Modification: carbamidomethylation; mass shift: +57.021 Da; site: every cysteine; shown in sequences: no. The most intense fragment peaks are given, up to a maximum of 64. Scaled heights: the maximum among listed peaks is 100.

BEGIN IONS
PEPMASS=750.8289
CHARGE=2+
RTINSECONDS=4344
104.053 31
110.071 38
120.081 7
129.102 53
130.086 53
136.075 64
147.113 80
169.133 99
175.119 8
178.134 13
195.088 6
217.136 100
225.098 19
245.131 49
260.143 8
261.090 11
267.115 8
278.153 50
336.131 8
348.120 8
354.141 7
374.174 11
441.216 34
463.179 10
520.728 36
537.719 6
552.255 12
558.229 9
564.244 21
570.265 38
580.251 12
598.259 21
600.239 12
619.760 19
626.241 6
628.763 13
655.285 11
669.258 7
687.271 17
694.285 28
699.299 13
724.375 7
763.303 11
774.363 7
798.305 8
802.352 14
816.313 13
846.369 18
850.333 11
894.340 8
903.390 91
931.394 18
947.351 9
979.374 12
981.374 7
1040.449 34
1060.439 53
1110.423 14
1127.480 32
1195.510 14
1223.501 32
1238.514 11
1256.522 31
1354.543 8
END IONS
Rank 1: LMESHGFEEYMK
Chance of being right: 99%
PTMs: none
Formula: C66H97N15O21S2
Monoisotopic mass: 1499.6425 Da
Precursor mass error: +0.5 ppm
Protein: Fatty acid-binding protein 5 (Fabp5, Q05816)
Residues: 13-24
Taxon: Mus musculus
Neutral mass: 1499.643 Da
Order not fixed by the main ion series: none
Matched peaks:
  147.113 y1
  278.153 y2
  441.216 y3
  699.299 y5
  846.369 y6
  903.390 y7
  1040.449 y8
  520.728 y8^2+
  1127.480 y9
  564.244 y9^2+
  1256.522 y10
  628.763 y10^2+
  694.285 y11^2+
  245.131 b2
  374.174 b3
  598.259 b5
  655.285 b6
  802.352 b7
  931.394 b8
  1060.439 b9
  1223.501 b10
  1354.543 b11
  129.102 y1-18
  130.086 y1-17
  260.143 y2-18
  1238.514 y10-18
  619.760 y10-18^2+
  580.251 b5-18
  217.136 a2
  570.265 a5
  774.363 a7
  1195.510 a10
  195.088 internal-HG
  225.098 internal-SH
  261.090 internal-ME
  336.131 internal-ESH-18
  348.120 internal-MES
  354.141 internal-ESH
  463.179 internal-GFEE
  104.053 immonium M
  110.071 immonium H
  120.081 immonium F
  136.075 immonium Y

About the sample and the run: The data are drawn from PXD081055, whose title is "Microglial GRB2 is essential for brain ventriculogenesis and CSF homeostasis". The specimen is from Mus musculus. The sample: material: whole brain; genotype: wild type (Grb2 fl/fl control). The digesting enzyme was trypsin. Setup: Q Exactive Plus, HCD.